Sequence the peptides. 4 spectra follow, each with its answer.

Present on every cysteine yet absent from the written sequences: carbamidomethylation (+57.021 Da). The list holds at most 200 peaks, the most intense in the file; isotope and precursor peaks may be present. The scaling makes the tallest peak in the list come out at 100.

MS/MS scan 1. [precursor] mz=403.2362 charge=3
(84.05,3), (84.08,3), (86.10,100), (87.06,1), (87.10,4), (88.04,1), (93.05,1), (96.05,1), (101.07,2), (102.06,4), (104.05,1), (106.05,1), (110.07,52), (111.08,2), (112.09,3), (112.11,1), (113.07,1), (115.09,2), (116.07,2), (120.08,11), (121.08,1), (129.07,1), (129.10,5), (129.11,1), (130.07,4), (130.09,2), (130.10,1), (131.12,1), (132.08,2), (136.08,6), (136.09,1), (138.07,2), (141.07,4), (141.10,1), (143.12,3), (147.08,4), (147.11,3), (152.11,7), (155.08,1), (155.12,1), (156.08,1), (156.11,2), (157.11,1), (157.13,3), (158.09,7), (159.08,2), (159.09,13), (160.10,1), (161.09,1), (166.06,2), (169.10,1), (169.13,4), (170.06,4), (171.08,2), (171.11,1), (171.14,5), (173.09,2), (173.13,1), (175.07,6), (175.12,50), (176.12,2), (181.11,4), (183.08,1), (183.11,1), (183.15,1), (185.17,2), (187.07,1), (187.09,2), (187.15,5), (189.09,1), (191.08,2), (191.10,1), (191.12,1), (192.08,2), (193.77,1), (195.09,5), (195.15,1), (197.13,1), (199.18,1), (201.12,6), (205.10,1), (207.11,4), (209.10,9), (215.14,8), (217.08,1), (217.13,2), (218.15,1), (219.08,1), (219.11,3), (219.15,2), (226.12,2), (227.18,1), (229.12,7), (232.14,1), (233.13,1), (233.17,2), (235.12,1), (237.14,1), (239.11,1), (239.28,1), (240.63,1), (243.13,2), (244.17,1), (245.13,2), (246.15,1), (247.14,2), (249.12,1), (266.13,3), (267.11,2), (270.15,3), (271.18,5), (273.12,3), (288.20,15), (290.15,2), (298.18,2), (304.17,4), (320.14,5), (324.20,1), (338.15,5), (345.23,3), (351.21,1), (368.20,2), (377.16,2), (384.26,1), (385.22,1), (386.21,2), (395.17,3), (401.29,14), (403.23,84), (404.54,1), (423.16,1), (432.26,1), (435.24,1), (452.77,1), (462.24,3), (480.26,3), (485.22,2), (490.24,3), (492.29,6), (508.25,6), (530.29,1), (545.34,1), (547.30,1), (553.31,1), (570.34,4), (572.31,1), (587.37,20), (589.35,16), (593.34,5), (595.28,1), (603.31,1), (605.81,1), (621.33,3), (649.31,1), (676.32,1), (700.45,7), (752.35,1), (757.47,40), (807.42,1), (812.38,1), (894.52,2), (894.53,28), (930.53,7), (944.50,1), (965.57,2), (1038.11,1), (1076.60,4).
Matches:
* LEAHGIWLLR, secure, 99%
Modifications: none
Marked peaks:
m/z 84.05: imm. E-H2O
m/z 86.10: imm. L/I
m/z 87.10: imm. L/I iso1
m/z 102.06: imm. E
m/z 110.07: imm. H
m/z 111.08: imm. H iso1
m/z 112.09: imm. R-NH3
m/z 143.12: internal GI-CO
m/z 157.11: y1-H2O
m/z 158.09: y1-NH3
m/z 159.09: imm. W
m/z 160.10: imm. W iso1
m/z 171.11: internal GI
m/z 175.12: y1
m/z 176.12: y1 iso1
m/z 181.11: internal AH-CO
m/z 195.09: internal HG
m/z 199.18: internal LL-CO
m/z 209.10: internal AH
m/z 215.14: a2
m/z 226.12: b4^2+
m/z 227.18: internal LL
m/z 243.13: b2
m/z 266.13: internal AHG
m/z 271.18: y2-NH3
m/z 288.20: y2
m/z 320.14: internal EAH-H2O
m/z 338.15: internal EAH
m/z 384.26: y3-NH3
m/z 395.17: internal EAHG
m/z 401.29: y3
m/z 480.26: a5
m/z 490.24: b5-H2O
m/z 508.25: b5
m/z 570.34: y4-NH3
m/z 587.37: y4
m/z 593.34: a6
m/z 621.33: b6
m/z 700.45: y5
m/z 757.47: y6
m/z 807.42: b7
m/z 894.53: y7
m/z 965.57: y8
m/z 1076.60: y9-H2O

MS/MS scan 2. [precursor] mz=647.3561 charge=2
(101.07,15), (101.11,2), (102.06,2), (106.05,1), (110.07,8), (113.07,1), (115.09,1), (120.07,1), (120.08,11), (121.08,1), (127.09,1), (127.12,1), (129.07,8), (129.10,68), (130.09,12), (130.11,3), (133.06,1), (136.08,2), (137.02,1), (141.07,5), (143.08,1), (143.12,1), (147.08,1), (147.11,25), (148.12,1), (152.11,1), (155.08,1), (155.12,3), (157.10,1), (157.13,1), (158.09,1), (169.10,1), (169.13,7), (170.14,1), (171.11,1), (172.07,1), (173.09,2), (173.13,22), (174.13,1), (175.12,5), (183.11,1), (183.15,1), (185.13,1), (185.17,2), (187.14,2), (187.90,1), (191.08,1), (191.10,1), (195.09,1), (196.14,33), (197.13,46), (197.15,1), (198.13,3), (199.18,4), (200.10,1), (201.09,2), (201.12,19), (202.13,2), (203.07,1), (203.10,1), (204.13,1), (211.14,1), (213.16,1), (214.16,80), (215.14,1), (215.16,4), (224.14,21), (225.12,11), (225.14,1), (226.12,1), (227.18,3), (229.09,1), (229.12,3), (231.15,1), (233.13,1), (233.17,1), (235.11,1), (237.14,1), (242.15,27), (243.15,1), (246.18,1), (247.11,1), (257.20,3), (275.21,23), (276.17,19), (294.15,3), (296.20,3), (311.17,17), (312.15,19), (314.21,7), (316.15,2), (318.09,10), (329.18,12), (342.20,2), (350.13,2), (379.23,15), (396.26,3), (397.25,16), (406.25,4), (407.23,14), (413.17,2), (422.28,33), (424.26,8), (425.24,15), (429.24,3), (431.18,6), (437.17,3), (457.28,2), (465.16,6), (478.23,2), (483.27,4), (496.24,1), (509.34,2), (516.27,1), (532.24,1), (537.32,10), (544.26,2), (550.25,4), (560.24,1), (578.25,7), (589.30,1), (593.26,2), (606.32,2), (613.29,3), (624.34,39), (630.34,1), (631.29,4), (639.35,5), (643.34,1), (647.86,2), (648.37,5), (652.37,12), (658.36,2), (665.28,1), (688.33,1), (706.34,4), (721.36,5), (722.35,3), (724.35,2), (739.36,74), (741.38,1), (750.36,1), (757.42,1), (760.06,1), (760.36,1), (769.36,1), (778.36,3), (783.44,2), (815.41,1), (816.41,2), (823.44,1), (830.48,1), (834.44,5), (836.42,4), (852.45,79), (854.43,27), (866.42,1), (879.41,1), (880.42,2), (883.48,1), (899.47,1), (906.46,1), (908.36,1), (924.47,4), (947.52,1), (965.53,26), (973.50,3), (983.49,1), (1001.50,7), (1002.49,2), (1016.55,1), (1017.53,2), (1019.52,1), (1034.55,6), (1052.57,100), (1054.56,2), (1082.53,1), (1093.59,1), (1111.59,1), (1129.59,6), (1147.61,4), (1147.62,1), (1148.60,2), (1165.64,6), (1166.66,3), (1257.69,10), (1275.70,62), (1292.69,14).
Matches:
* QLSLLDSDFKK, secure, 99%
Modifications: none
Marked peaks:
m/z 101.07: a1
m/z 101.11: imm. K
m/z 120.08: imm. F
m/z 121.08: imm. F iso1
m/z 129.10: y1-H2O
m/z 130.09: y1-NH3
m/z 130.11: y1-H2O iso1
m/z 147.11: y1
m/z 148.12: y1 iso1
m/z 173.13: internal LS-CO
m/z 174.13: internal LS-CO iso1
m/z 183.11: internal LS-H2O
m/z 199.18: internal LL-CO
m/z 201.12: internal LS
m/z 202.13: internal LS iso1
m/z 203.07: internal DS
m/z 214.16: a2
m/z 215.16: a2 iso1
m/z 224.14: b2-H2O
m/z 225.12: b2-NH3
m/z 225.14: b2-H2O iso1
m/z 227.18: internal LL
m/z 229.12: internal LD
m/z 242.15: b2
m/z 243.15: b2 iso1
m/z 257.20: y2-H2O
m/z 275.21: y2
m/z 276.17: internal FK
m/z 296.20: internal LSL-H2O
m/z 311.17: b3-H2O
m/z 312.15: b3-NH3
m/z 314.21: internal LSL
m/z 316.15: internal LDS
m/z 318.09: internal DSD
m/z 329.18: b3
m/z 342.20: internal LLD
m/z 350.13: internal SDF
m/z 422.28: y3
m/z 424.26: b4-H2O
m/z 425.24: b4-NH3
m/z 429.24: internal SLLD
m/z 431.18: internal LDSD
m/z 465.16: internal DSDF
m/z 478.23: internal SDFK
m/z 483.27: y8^2+
m/z 606.32: y5-H2O
m/z 624.34: y5
m/z 652.37: b6-H2O
m/z 721.36: y6-H2O
m/z 739.36: y6
m/z 834.44: y7-H2O
m/z 852.45: y7
m/z 854.43: b8-H2O
m/z 947.52: y8-H2O
m/z 965.53: y8
m/z 1001.50: b9-H2O
m/z 1034.55: y9-H2O
m/z 1052.57: y9
m/z 1129.59: b10-H2O
m/z 1147.61: b10
m/z 1165.64: y10

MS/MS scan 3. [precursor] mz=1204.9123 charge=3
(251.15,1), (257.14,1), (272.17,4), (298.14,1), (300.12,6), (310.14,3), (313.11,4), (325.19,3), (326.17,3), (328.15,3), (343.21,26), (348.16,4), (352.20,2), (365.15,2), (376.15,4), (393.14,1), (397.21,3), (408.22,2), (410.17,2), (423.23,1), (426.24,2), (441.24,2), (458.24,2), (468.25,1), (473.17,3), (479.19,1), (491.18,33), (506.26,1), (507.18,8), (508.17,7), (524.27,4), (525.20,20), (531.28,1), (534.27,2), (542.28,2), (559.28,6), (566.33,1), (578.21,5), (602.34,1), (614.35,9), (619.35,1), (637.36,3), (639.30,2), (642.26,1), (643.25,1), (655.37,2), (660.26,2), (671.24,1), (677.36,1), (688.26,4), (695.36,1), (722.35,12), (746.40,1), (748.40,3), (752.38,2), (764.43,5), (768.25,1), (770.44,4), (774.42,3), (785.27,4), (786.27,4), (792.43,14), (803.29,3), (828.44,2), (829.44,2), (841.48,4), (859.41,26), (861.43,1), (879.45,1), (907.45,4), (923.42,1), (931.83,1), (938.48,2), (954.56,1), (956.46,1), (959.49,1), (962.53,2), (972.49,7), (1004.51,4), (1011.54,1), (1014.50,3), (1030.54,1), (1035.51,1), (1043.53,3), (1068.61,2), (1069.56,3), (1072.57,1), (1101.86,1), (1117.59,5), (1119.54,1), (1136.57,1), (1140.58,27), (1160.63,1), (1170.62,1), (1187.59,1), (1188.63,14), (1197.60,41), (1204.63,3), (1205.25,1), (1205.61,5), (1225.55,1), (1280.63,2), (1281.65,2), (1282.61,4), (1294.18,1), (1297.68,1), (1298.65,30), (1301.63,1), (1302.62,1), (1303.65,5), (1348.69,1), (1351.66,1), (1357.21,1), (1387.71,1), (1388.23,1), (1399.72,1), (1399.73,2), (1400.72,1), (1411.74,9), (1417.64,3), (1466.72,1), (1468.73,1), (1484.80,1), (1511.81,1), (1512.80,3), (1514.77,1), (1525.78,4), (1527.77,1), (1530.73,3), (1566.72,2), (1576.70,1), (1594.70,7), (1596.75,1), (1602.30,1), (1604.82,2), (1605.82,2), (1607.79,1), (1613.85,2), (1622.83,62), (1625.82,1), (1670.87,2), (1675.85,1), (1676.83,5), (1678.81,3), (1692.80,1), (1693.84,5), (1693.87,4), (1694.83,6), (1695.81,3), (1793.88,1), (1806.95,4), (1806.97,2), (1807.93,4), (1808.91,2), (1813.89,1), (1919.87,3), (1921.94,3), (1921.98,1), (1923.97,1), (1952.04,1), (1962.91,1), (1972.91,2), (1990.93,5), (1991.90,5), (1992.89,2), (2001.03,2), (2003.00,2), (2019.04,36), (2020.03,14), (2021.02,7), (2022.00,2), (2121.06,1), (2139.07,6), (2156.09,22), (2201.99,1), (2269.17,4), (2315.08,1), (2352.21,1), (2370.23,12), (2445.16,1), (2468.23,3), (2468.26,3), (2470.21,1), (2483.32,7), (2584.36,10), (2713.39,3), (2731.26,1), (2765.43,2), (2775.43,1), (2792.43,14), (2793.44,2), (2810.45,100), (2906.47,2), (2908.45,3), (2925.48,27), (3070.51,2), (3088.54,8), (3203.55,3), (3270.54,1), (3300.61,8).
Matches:
* [Gln->pyro-Glu]-QNSPDYDPETLTLHPDLAPNLTGPAIHYTDAPR, secure, 99%
Modifications: cyclisation to pyroglutamate on the N-terminus
Marked peaks:
m/z 251.15: internal LH
m/z 272.17: y2
m/z 300.12: internal SPD
m/z 310.14: internal PET-H2O
m/z 313.11: b3
m/z 325.19: internal PNL
m/z 326.17: internal PDL
m/z 328.15: internal PET
m/z 343.21: y3
m/z 352.20: internal TLH
m/z 376.15: internal PDY
m/z 393.14: b4-NH3
m/z 397.21: internal PDLA
m/z 410.17: b4
m/z 426.24: internal PNLT
m/z 441.24: internal PETL
m/z 458.24: y4
m/z 491.18: internal PDYD
m/z 507.18: b5-H2O
m/z 508.17: b5-NH3
m/z 525.20: b5
m/z 542.28: internal PETLT
m/z 559.28: y5
m/z 655.37: internal PETLTL
m/z 660.26: a6
m/z 671.24: b6-NH3
m/z 688.26: b6
m/z 722.35: y6
m/z 785.27: b7-H2O
m/z 786.27: b7-NH3
m/z 803.29: b7
m/z 859.41: y7
m/z 972.49: y8
m/z 1043.53: y9
m/z 1140.58: y10
m/z 1197.60: y11
m/z 1298.65: y12
m/z 1348.69: y25-NH3^2+
m/z 1357.21: y25^2+
m/z 1411.74: y13
m/z 1525.78: y14
m/z 1576.70: b14-H2O
m/z 1594.70: b14
m/z 1602.30: y29^2+
m/z 1604.82: y15-H2O
m/z 1605.82: y15-H2O iso1
m/z 1622.83: y15
m/z 1675.85: y16-H2O
m/z 1676.83: y16-NH3
m/z 1693.87: y16
m/z 1806.95: y17
m/z 1919.87: b17
m/z 1921.98: y18
m/z 1972.91: b18-H2O
m/z 2001.03: y19-H2O
m/z 2019.04: y19
m/z 2020.03: y19 iso1
m/z 2139.07: y20-NH3
m/z 2156.09: y20
m/z 2201.99: b20
m/z 2269.17: y21
m/z 2315.08: b21
m/z 2352.21: y22-H2O
m/z 2370.23: y22
m/z 2483.32: y23
m/z 2584.36: y24
m/z 2713.39: y25
m/z 2792.43: y26-H2O
m/z 2793.44: y26-H2O iso1
m/z 2810.45: y26
m/z 2908.45: y27-NH3
m/z 2925.48: y27
m/z 3088.54: y28
m/z 3203.55: y29
m/z 3270.54: b30
m/z 3300.61: y30

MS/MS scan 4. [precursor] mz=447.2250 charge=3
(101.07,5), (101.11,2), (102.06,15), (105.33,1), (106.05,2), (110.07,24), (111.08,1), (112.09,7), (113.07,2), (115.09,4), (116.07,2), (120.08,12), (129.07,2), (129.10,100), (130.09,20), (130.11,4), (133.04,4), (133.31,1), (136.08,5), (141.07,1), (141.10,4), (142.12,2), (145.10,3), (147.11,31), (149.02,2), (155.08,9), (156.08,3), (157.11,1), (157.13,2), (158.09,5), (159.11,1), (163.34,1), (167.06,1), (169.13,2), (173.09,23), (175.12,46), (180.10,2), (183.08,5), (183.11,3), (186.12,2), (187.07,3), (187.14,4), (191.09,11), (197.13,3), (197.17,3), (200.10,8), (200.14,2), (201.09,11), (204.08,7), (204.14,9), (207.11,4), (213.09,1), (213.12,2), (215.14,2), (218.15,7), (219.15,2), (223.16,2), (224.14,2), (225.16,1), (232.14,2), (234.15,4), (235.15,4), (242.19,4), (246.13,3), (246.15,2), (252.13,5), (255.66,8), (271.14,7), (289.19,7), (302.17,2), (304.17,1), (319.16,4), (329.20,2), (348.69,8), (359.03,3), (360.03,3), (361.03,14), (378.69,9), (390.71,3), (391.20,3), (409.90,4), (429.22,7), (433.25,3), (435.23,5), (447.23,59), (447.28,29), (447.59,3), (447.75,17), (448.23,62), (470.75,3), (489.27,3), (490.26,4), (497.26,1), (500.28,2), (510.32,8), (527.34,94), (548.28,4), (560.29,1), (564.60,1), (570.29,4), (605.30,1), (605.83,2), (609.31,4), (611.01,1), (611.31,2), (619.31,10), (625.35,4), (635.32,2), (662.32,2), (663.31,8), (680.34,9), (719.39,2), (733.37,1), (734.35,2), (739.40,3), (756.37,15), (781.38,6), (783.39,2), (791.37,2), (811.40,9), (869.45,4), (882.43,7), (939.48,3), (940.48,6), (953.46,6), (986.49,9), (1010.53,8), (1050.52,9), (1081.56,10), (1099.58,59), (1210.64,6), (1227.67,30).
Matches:
* AEAQALHEVSER, secure, 99%
Modifications: none
Marked peaks:
m/z 101.07: imm. Q
m/z 102.06: imm. E
m/z 110.07: imm. H
m/z 111.08: imm. H iso1
m/z 112.09: imm. R-NH3
m/z 157.11: y1-H2O
m/z 158.09: y1-NH3
m/z 173.09: a2
m/z 175.12: y1
m/z 183.08: b2-H2O
m/z 201.09: b2
m/z 271.14: internal AQA
m/z 378.69: y6^2+
m/z 391.20: y3
m/z 435.23: y7^2+
m/z 470.75: y8^2+
m/z 490.26: y4
m/z 570.29: y10^2+
m/z 619.31: y5
m/z 756.37: y6
m/z 869.45: y7
m/z 940.48: y8

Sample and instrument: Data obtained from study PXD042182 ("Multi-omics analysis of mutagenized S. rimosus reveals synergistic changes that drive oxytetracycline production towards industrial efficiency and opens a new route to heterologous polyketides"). The analysed material came from Streptomyces rimosus subsp. rimosus. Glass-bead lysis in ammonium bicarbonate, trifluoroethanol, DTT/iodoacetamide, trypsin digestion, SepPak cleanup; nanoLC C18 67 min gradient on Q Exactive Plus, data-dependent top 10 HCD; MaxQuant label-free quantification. The sample was digested using trypsin. Note that fragments of known charge are reported as if singly charged.